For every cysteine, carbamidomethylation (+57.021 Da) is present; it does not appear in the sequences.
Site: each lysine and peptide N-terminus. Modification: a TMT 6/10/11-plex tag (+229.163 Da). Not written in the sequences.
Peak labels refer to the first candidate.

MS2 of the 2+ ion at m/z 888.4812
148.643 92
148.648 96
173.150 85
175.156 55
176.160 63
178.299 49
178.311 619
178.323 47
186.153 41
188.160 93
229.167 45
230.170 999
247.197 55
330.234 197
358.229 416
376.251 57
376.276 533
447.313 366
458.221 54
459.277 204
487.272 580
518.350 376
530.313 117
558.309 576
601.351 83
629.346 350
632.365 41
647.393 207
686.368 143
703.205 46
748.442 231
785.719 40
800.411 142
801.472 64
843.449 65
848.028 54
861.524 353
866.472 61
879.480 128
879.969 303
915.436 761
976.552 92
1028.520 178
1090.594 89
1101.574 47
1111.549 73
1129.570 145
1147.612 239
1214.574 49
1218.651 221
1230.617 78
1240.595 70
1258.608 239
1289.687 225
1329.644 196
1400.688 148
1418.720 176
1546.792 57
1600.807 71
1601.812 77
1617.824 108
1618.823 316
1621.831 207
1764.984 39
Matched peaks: 376.276 is y1 +K | 447.313 is y2 +A | 518.350 is y3 +A | 647.393 is y4 +E | 748.442 is y5 +T | 861.524 is y6 +L | 976.552 is y7 +D | 1090.594 is y8 +N | 1147.612 is y9 +G | 1218.651 is y10 +A | 1289.687 is y11 +A | 358.229 is b1 +Q | 487.272 is b2 +E | 558.309 is b3 +A | 629.346 is b4 +A | 686.368 is b5 +G | 800.411 is b6 +N | 915.436 is b7 +D | 1028.520 is b8 +L | 1129.570 is b9 +T | 1258.608 is b10 +E | 1329.644 is b11 +A | 1400.688 is b12 +A | 1111.549 is b9-H2O | 1240.595 is b10-H2O | 330.234 is a1 | 459.277 is a2 | 530.313 is a3 | 601.351 is a4 | 1101.574 is a9 | 1230.617 is a10 | 879.480 is prec-H2O(2+) | 879.969 is prec-NH3(2+) | 230.170 is cleaved tag
Possible identities:
1. QEAAGNDLTEAAK	confident, 99%
Modifications: only the fixed ones
Formula: C69[13C]8H128N18[15N]2O27
Theoretical neutral mass: 1774.9467 Da
Mass error: +0.7 ppm
Intensity explained: 76%
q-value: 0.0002

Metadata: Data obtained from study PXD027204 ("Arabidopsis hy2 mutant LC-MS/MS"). Source organism: Arabidopsis thaliana. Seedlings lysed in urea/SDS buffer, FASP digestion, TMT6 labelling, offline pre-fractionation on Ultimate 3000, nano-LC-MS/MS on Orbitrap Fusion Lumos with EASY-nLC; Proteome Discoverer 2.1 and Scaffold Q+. Recorded for this sample: strain: Col-4; material: seedlings; genotype: wild type; medium: half-strength Murashige and Skoog, 1% sucrose, agar; fraction: 5. Proteins were cut into peptides with trypsin. Mass spectrometer Orbitrap Fusion Lumos, fragmentation HCD.